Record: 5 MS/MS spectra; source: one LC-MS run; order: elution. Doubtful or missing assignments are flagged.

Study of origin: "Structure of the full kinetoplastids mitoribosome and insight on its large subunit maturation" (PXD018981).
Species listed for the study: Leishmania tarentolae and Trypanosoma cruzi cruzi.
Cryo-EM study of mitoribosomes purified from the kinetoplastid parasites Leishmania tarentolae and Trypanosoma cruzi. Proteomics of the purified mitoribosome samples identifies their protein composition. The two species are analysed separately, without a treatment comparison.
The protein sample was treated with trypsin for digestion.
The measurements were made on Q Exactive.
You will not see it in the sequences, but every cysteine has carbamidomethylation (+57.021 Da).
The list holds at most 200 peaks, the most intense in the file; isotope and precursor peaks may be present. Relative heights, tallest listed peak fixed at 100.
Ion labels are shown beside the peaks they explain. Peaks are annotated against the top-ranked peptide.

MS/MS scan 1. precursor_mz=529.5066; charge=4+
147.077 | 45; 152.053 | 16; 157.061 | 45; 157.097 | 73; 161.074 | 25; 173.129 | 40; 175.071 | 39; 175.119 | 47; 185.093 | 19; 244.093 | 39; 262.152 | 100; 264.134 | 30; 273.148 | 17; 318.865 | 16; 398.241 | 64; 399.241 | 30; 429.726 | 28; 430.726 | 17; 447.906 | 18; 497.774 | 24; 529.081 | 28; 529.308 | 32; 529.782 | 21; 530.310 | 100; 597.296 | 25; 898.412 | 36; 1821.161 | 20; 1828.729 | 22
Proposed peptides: no reliable match

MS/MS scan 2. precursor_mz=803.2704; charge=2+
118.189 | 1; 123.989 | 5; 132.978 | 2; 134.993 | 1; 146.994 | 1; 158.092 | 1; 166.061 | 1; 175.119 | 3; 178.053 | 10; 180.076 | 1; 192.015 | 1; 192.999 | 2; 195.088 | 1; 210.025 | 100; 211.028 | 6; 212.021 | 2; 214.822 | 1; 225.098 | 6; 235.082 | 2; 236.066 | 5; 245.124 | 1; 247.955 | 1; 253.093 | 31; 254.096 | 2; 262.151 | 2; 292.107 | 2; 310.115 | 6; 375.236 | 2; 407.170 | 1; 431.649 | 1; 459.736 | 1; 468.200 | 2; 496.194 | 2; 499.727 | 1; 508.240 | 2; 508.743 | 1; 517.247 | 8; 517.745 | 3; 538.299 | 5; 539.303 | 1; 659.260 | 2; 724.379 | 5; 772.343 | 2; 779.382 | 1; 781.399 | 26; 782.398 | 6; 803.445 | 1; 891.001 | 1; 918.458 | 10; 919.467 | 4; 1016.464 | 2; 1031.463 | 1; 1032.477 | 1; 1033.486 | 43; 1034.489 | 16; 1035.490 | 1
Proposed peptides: not identified

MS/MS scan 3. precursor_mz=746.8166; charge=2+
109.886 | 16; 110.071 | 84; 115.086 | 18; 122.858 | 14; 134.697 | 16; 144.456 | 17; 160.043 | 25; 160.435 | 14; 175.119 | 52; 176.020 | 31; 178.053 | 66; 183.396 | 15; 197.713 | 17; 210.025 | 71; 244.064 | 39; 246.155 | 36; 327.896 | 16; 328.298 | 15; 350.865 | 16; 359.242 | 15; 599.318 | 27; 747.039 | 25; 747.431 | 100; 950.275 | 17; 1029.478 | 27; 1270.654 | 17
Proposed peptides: no peptide assigned

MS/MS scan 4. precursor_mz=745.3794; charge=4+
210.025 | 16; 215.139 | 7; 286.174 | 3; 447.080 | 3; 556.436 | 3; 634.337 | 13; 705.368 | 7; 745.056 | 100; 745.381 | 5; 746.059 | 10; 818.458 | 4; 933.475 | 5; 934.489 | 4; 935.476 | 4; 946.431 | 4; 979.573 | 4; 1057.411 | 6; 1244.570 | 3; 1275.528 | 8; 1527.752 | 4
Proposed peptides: unknown

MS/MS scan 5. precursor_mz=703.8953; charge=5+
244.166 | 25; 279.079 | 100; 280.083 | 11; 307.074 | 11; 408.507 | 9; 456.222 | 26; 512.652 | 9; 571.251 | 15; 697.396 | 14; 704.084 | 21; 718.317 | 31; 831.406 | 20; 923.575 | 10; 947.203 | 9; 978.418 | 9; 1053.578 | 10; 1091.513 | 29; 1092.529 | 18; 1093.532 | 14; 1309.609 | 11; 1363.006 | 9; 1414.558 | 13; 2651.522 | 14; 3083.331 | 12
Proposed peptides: no reliable match